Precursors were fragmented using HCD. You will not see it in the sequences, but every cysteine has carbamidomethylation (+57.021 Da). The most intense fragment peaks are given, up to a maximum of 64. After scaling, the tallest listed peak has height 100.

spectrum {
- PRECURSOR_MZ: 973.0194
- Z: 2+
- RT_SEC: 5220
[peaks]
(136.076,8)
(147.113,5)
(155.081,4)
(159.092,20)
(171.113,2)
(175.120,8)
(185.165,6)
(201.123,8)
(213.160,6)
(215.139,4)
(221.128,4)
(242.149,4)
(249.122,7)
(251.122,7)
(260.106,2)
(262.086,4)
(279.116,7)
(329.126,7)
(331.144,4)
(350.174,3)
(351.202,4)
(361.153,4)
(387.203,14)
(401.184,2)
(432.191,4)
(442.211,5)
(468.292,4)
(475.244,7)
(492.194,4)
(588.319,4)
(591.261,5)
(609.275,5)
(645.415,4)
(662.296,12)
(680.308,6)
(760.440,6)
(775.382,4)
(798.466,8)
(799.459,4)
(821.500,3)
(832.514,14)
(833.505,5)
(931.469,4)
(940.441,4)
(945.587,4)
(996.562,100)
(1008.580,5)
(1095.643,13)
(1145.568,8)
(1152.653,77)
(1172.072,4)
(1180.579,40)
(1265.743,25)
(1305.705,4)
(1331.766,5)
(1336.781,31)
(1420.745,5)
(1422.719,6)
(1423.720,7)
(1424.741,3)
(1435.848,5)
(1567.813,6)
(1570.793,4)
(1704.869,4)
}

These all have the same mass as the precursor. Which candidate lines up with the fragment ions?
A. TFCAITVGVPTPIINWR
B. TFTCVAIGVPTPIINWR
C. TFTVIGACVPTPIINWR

Candidate B.

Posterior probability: 99%
Assignments:
159.092  imm. W
171.113  int. VA
175.120  y1
221.128  a2
242.149  int. AIG
249.122  b2
260.106  int. CV
262.086  int. TC
331.144  int. CVA
350.174  b3
361.153  int. TCV
432.191  int. TCVA
475.244  y3
492.194  b4-H2O
588.319  y4
591.261  b5-H2O
609.275  b5
662.296  b6-H2O
680.308  b6
775.382  b7-H2O
798.466  y6
931.469  b9-H2O
996.562  y8
1095.643  y9
1152.653  y10
1265.743  y11
1336.781  y12
1435.848  y13
1567.813  b15-NH3